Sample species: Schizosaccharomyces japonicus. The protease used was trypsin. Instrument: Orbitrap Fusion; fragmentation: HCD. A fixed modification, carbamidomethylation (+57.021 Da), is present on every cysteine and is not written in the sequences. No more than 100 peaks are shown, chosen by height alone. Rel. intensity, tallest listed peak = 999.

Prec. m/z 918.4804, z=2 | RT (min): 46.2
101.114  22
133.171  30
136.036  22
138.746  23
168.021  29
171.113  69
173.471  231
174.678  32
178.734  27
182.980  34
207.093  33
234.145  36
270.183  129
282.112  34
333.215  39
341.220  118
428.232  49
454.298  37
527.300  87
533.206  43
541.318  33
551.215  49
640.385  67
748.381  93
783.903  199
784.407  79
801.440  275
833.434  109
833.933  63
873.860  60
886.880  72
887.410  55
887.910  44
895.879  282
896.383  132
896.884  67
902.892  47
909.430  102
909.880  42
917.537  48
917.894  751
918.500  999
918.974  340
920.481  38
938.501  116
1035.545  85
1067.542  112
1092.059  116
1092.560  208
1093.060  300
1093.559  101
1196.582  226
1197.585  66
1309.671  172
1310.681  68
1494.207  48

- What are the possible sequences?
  {"AVVAWIEEHPEELVSK": "very strong, 99%"}

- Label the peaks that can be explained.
  b2 171.113 | y2 234.145 | b3 270.183 | y3 333.215 | b4 341.220 | b5 527.300 | b6 640.385 | y12++ 748.381 | y13++ 783.903 | y13++ 13C 784.407 | y7 801.440 | y14++ 833.434 | y14++ 13C 833.933 | y8-H2O 920.481 | y8 938.501 | y9 1067.542 | y10 1196.582 | y10 13C 1197.585 | y11 1309.671 | y11 13C 1310.681